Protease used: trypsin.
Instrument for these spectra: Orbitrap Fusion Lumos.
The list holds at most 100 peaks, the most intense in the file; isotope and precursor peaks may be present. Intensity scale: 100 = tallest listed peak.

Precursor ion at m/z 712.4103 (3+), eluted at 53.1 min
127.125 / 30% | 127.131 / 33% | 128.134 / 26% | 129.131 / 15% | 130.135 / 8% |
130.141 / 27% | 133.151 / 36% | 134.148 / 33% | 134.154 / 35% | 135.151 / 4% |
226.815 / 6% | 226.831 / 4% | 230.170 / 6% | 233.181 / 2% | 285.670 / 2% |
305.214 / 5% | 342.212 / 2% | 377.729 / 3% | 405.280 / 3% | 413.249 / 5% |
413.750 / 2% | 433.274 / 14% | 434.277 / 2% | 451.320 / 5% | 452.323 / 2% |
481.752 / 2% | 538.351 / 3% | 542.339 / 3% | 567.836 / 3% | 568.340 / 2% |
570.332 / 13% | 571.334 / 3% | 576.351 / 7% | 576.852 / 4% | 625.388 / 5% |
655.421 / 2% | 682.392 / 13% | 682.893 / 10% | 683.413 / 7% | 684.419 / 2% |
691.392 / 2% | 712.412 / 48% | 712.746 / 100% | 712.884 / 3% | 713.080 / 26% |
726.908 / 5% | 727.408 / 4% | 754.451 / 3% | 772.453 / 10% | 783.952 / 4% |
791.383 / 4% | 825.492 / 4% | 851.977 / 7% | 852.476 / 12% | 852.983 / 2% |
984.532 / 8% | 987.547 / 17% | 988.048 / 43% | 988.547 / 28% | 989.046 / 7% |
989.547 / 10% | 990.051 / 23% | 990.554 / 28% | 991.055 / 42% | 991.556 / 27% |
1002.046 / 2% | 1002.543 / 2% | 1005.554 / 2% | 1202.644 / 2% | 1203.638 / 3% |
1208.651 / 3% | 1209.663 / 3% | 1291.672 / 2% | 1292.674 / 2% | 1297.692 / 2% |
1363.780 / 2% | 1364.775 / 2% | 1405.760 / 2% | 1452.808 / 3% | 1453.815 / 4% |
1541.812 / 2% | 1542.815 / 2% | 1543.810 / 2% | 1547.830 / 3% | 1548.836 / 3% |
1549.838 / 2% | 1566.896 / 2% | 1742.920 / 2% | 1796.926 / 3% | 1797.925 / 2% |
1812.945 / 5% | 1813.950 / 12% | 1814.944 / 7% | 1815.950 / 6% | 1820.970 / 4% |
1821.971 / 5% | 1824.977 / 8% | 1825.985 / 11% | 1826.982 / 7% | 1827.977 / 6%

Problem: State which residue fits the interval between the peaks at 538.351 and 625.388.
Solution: Observed 87.037, residue mass 87.032, matched to serine (S).

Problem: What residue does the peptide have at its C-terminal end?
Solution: K = lysine.

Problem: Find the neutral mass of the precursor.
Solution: A neutral mass of 2134.209 Da follows from (m/z − 1.00728) × 3.

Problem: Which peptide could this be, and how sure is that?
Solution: [TMTpro]-QHIAALGRPDFSSK[TMTpro], very strong, 99%

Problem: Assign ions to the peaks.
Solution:
451.320	y1
538.351	y2
625.388	y3
772.453	y4
984.532	y6
691.392	y10++
1452.808	y11
726.908	y11++
851.977	y13++
433.274	b1
570.332	b2
285.670	b2++
683.413	b3
342.212	b3++
754.451	b4
377.729	b4++
825.492	b5
413.249	b5++
576.351	b8++
1363.780	b10
682.392	b10++
567.836	b8-NH3++
405.280	a1
542.339	a2
655.421	a3
712.412	parent+++
305.214	cleaved tag
127.125	tag reporter
127.131	tag reporter
128.134	tag reporter
129.131	tag reporter
130.135	tag reporter
130.141	tag reporter
133.151	tag reporter
134.148	tag reporter
134.154	tag reporter
135.151	tag reporter
413.750	b5++ isotope
434.277	b1 isotope
452.323	y1 isotope
568.340	b8-NH3++ isotope
571.334	b2 isotope
576.852	b8++ isotope
682.893	b10++ isotope
684.419	b3 isotope
712.746	parent+++ isotope
713.080	parent+++ 2nd isotope
727.408	y11++ isotope
852.476	y13++ isotope
852.983	y13++ 2nd isotope
1364.775	b10 isotope
1453.815	y11 isotope